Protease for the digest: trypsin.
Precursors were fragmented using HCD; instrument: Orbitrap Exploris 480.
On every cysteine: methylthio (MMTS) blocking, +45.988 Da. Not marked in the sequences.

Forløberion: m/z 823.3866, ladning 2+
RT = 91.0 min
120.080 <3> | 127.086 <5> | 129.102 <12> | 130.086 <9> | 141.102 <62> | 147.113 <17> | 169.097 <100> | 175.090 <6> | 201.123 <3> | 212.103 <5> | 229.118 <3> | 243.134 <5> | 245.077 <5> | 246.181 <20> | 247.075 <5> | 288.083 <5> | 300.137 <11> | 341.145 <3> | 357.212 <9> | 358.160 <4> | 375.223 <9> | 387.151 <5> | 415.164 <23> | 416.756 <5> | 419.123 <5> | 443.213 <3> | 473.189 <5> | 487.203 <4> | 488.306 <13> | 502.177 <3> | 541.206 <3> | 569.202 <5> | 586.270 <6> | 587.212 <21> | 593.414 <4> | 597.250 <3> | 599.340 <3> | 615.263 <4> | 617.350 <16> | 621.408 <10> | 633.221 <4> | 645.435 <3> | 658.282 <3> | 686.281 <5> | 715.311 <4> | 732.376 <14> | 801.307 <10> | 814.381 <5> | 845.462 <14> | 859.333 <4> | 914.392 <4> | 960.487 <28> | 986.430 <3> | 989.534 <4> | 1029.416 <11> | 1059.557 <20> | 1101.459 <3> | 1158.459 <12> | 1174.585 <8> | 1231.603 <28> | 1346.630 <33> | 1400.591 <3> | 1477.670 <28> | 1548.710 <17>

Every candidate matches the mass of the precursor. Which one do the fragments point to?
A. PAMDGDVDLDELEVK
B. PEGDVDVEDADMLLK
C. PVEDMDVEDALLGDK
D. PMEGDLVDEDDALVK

Which one? A, PAMDGDVDLDELEVK. Matching b and y ions: 24 for A, 2 for B, 3 for C and 8 for D.

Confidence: 0.99
Matched peaks: y1 147.113 | y2 246.181 | y3 375.223 | y4 488.306 | y5 617.350 | y6 732.376 | y7 845.462 | y8 960.487 | y9 1059.557 | y10 1174.585 | y11 1231.603 | y12 1346.630 | y13 1477.670 | y14 1548.710 | b2 169.097 | b3 300.137 | b4 415.164 | b6 587.212 | b7 686.281 | b8 801.307 | b9 914.392 | b10 1029.416 | b11 1158.459 | b13 1400.591 | y1-H2O 129.102 | y1-NH3 130.086 | y3-H2O 357.212 | y5-H2O 599.340 | b6-H2O 569.202 | a2 141.102 | a7 658.282 | prec-H2O^2 814.381 | int(DL-CO) 201.123 | int(DL) 229.118 | int(EL) 243.134 | int(DE) 245.077 | int(MD) 247.075 | int(DGD) 288.083 | int(LDE) 358.160 | int(DGDV) 387.151 | int(MDGD) 419.123 | int(DVDL) 443.213 | int(DLDE) 473.189 | int(DELE) 487.203